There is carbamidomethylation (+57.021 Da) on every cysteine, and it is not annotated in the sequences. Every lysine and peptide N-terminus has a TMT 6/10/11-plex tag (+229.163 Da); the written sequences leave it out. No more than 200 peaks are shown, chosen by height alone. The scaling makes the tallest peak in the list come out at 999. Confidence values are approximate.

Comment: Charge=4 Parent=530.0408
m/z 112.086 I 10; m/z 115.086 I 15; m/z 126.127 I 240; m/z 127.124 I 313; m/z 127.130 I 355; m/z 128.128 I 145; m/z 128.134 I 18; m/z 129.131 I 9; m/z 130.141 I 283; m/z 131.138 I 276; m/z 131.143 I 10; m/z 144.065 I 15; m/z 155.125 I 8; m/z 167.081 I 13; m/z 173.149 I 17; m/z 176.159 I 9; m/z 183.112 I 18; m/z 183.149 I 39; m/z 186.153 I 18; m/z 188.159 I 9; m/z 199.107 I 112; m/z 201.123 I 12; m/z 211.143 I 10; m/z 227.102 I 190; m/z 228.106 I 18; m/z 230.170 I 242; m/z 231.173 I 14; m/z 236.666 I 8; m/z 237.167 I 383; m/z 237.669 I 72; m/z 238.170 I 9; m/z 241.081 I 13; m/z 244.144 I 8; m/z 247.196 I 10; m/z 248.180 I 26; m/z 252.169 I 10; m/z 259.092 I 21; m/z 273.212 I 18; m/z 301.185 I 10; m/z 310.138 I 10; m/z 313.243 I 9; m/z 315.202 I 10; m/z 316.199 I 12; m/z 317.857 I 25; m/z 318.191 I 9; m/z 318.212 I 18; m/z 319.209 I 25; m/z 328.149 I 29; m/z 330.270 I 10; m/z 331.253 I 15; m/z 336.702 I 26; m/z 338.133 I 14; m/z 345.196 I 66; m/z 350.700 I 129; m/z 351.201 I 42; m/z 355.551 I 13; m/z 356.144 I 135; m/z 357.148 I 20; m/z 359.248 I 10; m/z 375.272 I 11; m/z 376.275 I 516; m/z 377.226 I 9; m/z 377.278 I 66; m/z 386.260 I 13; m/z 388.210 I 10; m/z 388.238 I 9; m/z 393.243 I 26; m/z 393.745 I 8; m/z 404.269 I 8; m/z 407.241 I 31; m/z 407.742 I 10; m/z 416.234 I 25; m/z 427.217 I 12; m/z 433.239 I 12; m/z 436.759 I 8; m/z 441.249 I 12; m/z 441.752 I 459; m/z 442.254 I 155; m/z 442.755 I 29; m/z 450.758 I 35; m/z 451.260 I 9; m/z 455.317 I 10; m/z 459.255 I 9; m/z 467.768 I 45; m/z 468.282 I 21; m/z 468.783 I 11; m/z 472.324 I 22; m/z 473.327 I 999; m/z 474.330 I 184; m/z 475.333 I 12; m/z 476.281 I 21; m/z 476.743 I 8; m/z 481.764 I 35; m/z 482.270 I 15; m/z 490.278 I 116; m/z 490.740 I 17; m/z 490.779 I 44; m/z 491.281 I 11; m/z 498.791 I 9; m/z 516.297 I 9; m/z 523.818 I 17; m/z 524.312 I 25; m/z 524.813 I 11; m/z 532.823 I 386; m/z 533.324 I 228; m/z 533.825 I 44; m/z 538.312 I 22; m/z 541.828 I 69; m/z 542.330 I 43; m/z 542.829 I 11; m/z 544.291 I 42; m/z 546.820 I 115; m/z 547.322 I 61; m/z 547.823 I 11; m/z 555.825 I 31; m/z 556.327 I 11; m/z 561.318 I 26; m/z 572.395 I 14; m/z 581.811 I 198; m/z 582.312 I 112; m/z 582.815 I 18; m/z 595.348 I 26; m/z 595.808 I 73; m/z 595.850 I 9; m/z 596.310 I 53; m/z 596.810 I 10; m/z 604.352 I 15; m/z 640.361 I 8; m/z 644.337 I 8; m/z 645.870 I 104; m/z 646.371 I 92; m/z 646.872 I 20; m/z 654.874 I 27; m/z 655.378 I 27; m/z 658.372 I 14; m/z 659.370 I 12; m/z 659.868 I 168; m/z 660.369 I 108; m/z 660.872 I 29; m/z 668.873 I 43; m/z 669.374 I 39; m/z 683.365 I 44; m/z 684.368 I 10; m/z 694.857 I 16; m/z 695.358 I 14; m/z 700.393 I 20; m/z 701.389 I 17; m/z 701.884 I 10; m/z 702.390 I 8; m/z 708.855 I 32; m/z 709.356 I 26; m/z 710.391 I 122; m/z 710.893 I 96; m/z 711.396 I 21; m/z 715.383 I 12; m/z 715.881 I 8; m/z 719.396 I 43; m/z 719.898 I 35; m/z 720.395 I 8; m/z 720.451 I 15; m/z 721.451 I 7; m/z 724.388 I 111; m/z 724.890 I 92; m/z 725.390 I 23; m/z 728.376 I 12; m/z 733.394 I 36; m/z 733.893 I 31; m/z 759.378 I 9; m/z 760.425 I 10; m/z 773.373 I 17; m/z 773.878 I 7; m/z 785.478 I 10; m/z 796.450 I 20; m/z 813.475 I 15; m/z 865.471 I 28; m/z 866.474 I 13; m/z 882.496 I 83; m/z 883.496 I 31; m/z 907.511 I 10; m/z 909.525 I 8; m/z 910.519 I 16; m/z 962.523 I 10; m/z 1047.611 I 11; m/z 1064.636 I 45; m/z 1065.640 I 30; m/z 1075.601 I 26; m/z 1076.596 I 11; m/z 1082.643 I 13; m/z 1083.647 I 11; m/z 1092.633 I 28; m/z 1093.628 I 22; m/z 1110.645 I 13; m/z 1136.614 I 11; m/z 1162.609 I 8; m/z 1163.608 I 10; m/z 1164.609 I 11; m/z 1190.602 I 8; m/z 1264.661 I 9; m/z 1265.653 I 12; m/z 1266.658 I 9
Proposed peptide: DAQRLS(ph)PIPEEVPK
P(correct): 99%
Alternatives: -
Modified residues: phosphorylation on S6
Formula: C85[13C]8H156N21[15N]2O30P
Monoisotopic mass: 2116.1335 Da
Backbone bonds with an ion: 12 of 13
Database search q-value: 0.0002
Order not shown by the fragments: P7-I8
What each peak is: y1 = 376.275, y2 = 473.327, y2++ = 237.167, y3 = 572.395, b1 = 345.196, b2 = 416.234, b3 = 544.291, b4 = 700.393, b4++ = 350.700, b5 = 813.475, b5++ = 407.241, b6++ = 490.740, b8 = 1190.602, b8++ = 595.808, b9++ = 644.337, b10++ = 708.855, b11++ = 773.373, y1-NH3 = 359.248, y2-H2O = 455.317, y6-H2O = 909.525, b4-NH3 = 683.365, b5-NH3 = 796.450, b6-H3PO4 = 882.496, b6-H3PO4++ = 441.752, b7-H3PO4++ = 490.278, b8-H3PO4 = 1092.633, b8-H3PO4++ = 546.820, b9-H3PO4++ = 595.348, b10-H3PO4++ = 659.868, b11-H3PO4++ = 724.388, a2 = 388.238, a3 = 516.297, a5 = 785.478, a8 = 1162.609, PI-CO internal = 183.149, PE-CO internal = 199.107, PI internal = 211.143, PE internal = 227.102, EE-H2O internal = 241.081, EE internal = 259.092, PEE-H2O internal = 338.133, PEE internal = 356.144, immonium R-NH3 = 112.086, tag ion = 230.170, tag reporter = 126.127, tag reporter = 127.124, tag reporter = 127.130, tag reporter = 128.128, tag reporter = 128.134, tag reporter = 129.131, tag reporter = 130.141, tag reporter = 131.138, tag reporter = 131.143, PE internal isotope = 228.106, tag ion isotope = 231.173, y2++ isotope = 237.669, y2++ 2nd isotope = 238.170, b4++ isotope = 351.201, PEE internal isotope = 357.148, y1 isotope = 377.278, b5++ isotope = 407.742, b6-H3PO4++ isotope = 442.254, b6-H3PO4++ 2nd isotope = 442.755, y2 isotope = 474.330, y2 2nd isotope = 475.333, b7-H3PO4++ isotope = 490.779, b7-H3PO4++ 2nd isotope = 491.281, b8-H3PO4++ isotope = 547.322, b8-H3PO4++ 2nd isotope = 547.823, b9-H3PO4++ isotope = 595.850, b8++ isotope = 596.310, b8++ 2nd isotope = 596.810, b10-H3PO4++ isotope = 660.369, b10-H3PO4++ 2nd isotope = 660.872, b4-NH3 isotope = 684.368, b10++ isotope = 709.356, b11-H3PO4++ isotope = 724.890, b11-H3PO4++ 2nd isotope = 725.390, b11++ isotope = 773.878, b6-H3PO4 isotope = 883.496, b8-H3PO4 isotope = 1093.628, a8 isotope = 1163.608, a8 2nd isotope = 1164.609

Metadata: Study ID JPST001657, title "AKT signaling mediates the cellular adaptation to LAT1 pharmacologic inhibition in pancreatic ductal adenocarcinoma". The sample material stems from Homo sapiens. Proteins were subjected to digestion with trypsin. Instrument of acquisition: Q Exactive.